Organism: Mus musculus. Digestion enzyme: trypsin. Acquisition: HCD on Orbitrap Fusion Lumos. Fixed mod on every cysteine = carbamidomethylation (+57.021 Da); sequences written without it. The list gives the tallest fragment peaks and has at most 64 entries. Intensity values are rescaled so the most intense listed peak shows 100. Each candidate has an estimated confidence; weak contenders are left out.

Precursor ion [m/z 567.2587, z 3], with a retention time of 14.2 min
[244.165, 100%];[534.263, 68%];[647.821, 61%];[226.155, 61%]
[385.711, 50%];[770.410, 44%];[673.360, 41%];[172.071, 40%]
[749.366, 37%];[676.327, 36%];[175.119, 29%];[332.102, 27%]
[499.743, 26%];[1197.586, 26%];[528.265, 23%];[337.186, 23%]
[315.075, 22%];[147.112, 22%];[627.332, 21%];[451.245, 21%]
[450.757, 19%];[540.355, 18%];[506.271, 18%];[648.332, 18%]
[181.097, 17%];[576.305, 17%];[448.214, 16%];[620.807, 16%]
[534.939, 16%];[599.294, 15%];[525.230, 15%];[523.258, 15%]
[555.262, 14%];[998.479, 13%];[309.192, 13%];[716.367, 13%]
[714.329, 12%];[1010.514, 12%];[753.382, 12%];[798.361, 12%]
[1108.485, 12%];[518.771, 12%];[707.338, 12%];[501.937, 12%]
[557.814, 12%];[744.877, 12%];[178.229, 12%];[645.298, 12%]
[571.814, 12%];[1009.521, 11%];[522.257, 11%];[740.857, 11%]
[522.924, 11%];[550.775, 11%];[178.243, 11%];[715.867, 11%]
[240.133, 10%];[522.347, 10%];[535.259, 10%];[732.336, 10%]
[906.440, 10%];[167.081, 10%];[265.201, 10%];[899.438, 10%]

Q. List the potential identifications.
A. NGCQLEGPHS[+79.9663]PAKPK
Match confidence: 99%

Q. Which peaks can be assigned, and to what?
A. y1 = 147.112 | b2 = 172.071 | y2-H2O = 226.155 | y2 = 244.165 | b3-NH3 = 315.075 | b3 = 332.102 | y9-H3PO4 2+ = 450.757 | y9 2+ = 499.743 | y10-H2O 2+ = 555.262 | y11-H3PO4 2+ = 571.814 | y11 2+ = 620.807 | y12-NH3 2+ = 676.327 | y13-H3PO4 2+ = 715.867 | y13-H3PO4 2+ isotope = 716.367 | y9 = 998.479

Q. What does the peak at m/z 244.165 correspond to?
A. m/z 244.165 is assigned as y2, that is, the last 2 residues (PK), charge 1+.

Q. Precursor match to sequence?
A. Error -0.4 ppm vs. calculated m/z 567.2589.